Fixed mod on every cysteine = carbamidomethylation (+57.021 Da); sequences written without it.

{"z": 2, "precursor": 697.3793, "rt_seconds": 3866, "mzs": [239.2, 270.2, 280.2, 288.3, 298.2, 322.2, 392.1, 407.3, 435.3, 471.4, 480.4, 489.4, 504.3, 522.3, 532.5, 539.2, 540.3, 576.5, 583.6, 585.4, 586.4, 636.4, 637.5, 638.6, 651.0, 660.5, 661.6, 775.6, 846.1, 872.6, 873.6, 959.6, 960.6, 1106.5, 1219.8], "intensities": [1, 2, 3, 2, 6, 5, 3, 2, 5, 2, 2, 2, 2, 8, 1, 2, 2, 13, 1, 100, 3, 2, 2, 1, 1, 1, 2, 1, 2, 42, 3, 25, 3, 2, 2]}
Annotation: y2 +LR (288.3), y7 (872.6), y8 +S (959.6), y10++ +PL (585.4), b3 +(-17.03)-QIP (322.2), b4 +L (435.3), b5 +S (522.3), b10 (1106.5), y2-H2O (270.2), y10-H2O++ (576.5), b5-H2O (504.3), a4 (407.3), y7 iso1 (873.6), y8 iso1 (960.6)
Best candidate: (-17.03)-QIPLSPDQMILR
Assignment confidence: 99%
Alternatives: none close
Modified residues: cyclisation to pyroglutamate on the N-terminus | Formula: C62H104N16O18S | Theoretical neutral mass: 1392.7435 Da | Matched intensity: 84% | Cleavages seen: 5 of 11 | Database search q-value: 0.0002 | Taxon: Saccharomyces cerevisiae | Measured neutral mass: 1392.744 Da

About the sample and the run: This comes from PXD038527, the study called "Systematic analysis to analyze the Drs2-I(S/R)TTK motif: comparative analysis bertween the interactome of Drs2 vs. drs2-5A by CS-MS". The biological material was derived from Saccharomyces cerevisiae. The sample: material: cells; treatment: DSSO crosslinking 2.5 mM; extract: GFP-Trap pull-down. Proteins were subjected to digestion with trypsin. The mass spectrometer used was LTQ Orbitrap Velos, with CID as the fragmentation method. The fragment scans are low resolution (about ±0.5 m/z).